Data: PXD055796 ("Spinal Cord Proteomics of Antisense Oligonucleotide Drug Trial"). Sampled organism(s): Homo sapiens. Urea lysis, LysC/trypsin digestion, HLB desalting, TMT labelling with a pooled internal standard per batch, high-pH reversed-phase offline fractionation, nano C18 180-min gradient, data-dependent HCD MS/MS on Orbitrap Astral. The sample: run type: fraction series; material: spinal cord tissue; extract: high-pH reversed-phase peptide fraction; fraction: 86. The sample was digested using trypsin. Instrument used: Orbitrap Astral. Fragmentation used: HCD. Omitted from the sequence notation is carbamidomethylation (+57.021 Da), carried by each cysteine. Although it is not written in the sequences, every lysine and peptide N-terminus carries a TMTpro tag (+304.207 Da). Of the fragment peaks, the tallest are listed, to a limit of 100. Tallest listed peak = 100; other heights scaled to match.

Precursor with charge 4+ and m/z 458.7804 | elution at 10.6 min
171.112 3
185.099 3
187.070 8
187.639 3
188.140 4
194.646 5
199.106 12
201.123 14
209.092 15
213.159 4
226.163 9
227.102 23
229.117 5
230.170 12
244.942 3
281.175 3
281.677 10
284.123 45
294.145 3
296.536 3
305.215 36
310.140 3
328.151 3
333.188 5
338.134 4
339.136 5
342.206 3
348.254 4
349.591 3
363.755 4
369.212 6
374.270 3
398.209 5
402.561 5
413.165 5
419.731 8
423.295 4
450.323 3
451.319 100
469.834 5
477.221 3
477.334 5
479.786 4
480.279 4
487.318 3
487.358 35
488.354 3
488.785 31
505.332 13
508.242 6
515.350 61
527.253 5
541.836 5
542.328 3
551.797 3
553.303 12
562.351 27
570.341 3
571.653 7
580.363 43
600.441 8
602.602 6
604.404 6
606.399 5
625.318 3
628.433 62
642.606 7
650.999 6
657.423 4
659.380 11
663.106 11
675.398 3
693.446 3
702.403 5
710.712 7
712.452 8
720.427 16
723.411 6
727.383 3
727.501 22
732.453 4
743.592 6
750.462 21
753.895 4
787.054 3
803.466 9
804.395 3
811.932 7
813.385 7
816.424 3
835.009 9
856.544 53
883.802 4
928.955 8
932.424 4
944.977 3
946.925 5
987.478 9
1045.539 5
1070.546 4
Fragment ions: {"internal GL": 171.112, "internal EG": 187.070, "internal EP-CO": 199.106, "internal VE-CO": 201.123, "internal EP-H2O": 209.092, "internal LV": 213.159, "y1^2": 226.163, "internal EP": 227.102, "internal VE": 229.117, "y2-H2O^2": 281.677, "internal PEG": 284.123, "tag ion": 305.215, "a1": 374.270, "internal EPEG": 413.165, "y1": 451.319, "a2": 487.358, "y6^2": 488.785, "b2": 515.350, "y7^2": 553.303, "y2-H2O": 562.351, "y2": 580.363, "a3": 600.441, "b3": 628.433, "y9^2": 659.380, "y3": 693.446, "b4": 727.501, "y4-H2O": 732.453, "y4": 750.462, "b5": 856.544}
ID: PLLVEPEGLEK
Assignment confidence: 0.99
Theoretical neutral mass: 1831.0952 Da
Matched intensity: 66%
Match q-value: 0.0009
Precursor neutral mass: 1831.092 Da